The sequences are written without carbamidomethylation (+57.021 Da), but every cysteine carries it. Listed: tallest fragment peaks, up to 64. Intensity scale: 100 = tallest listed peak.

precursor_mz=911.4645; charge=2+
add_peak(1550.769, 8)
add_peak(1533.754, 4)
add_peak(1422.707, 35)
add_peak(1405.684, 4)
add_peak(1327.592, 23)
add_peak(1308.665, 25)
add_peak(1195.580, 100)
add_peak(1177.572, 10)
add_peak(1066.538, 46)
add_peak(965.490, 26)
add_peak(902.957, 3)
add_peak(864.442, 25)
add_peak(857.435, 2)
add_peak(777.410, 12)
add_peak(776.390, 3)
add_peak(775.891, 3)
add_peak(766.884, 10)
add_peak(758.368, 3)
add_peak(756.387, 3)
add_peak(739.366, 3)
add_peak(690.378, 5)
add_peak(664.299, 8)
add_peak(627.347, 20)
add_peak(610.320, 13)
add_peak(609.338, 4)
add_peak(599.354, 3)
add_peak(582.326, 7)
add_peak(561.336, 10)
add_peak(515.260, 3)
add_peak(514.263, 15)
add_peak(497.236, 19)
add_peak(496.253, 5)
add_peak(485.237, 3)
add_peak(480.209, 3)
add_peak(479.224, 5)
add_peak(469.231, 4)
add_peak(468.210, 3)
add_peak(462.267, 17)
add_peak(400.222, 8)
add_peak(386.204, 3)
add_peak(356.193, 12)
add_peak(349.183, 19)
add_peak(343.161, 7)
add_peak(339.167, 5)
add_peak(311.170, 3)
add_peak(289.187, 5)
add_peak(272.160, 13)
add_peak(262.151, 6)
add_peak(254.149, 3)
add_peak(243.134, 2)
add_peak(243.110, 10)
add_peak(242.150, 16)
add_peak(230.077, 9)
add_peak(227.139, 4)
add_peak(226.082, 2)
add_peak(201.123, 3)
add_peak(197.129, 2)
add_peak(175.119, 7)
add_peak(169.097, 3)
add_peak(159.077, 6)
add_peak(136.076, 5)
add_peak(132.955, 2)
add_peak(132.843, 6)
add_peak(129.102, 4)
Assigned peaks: {"y1 +R": 175.119, "y2 +S": 262.151, "y3 +S": 349.183, "y4 +L": 462.267, "y5 +V": 561.336, "y6 +E": 690.378, "y7 +S": 777.410, "y8 +S": 864.442, "y9 +T": 965.490, "y10 +T": 1066.538, "y11 +E": 1195.580, "y12 +I": 1308.665, "y13 +N": 1422.707, "y14 +Q": 1550.769, "y14++": 775.891, "b2 +SA": 159.077, "b3 +I": 272.160, "b4 +Q": 400.222, "b5 +N": 514.263, "b6 +I": 627.347, "b7 +E": 756.387, "b8 +T": 857.435, "y11-H2O": 1177.572, "y13-NH3": 1405.684, "y14-H2O++": 766.884, "b3-H2O": 254.149, "b5-H2O": 496.253, "b5-NH3": 497.236, "b6-H2O": 609.338, "b6-NH3": 610.320, "b7-NH3": 739.366, "a6": 599.354, "p-NH3++": 902.957, "internal-LS": 201.123, "internal-IQ": 242.150, "internal-QN": 243.110, "internal-IE": 243.134, "internal-IQN": 356.193, "internal-QNIE": 485.237, "y14++ M+1": 776.390}
Peptide: SAIQNIETTSSEVLSSR
Certainty: confident, 99%
Other possibilities: none
Chemical formula: C74H128N22O31
Cleavages seen: 15 of 16
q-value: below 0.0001
Measured neutral mass: 1820.914 Da

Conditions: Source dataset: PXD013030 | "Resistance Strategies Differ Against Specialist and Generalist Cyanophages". Recorded for this sample: organism: Synechococcus; treatment: cyanophage infection. Proteins were digested with trypsin. How were the spectra acquired? On Q Exactive, using HCD.